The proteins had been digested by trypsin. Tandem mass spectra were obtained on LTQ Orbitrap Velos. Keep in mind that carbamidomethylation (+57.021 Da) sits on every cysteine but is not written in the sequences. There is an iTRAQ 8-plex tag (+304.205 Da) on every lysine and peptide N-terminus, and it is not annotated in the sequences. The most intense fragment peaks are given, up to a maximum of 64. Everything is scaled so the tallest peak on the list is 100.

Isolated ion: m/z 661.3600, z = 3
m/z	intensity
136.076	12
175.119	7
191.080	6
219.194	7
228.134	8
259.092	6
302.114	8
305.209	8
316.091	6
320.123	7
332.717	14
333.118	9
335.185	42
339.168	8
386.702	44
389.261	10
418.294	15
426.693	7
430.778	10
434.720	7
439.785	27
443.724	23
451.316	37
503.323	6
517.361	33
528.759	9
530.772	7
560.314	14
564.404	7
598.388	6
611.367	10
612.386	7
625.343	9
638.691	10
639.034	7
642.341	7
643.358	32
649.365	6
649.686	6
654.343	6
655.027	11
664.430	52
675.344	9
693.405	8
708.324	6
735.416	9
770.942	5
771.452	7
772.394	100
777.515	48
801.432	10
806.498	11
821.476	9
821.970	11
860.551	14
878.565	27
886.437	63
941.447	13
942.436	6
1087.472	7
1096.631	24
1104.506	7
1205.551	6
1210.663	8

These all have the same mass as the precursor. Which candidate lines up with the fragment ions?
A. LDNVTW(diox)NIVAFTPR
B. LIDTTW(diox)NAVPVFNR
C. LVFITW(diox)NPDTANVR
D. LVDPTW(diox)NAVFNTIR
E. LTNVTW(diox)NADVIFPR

Answer: C, LVFITW(diox)NPDTANVR. Matching the b and y ions to the spectrum gives 2 for A, 2 for B, 16 for C, 3 for D and 3 for E.

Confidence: high
Assignments: 175.12 = y1 | 560.31 = y5 | 675.34 = y6 | 772.39 = y7 | 386.70 = y7(2+) | 886.44 = y8 | 443.72 = y8(2+) | 1104.51 = y9 | 1205.55 = y10 | 418.29 = b1 | 517.36 = b2 | 664.43 = b3 | 777.52 = b4 | 878.57 = b5 | 1096.63 = b6 | 1210.66 = b7 | 434.72 = y8-18(2+) | 1087.47 = y9-17 | 860.55 = b5-18 | 302.11 = TW(diox)-18 internal | 320.12 = TW(diox) internal | 333.12 = W(diox)N internal